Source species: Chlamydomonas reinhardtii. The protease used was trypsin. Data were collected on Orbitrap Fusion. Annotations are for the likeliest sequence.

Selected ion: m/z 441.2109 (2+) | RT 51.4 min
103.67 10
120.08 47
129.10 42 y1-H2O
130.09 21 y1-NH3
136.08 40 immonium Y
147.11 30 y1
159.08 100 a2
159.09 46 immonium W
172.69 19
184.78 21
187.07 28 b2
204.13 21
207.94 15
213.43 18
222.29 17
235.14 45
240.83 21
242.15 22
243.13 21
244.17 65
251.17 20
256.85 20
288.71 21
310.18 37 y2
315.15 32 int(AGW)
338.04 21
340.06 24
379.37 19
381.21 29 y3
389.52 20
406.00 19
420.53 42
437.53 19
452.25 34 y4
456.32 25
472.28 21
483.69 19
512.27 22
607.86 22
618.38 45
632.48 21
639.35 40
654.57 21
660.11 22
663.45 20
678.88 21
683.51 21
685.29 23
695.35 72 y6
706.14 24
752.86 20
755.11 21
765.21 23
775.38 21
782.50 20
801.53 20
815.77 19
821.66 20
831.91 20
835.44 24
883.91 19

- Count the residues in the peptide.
  It contains 8 residues.

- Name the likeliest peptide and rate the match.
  {"DAGWAAYK": "99%"}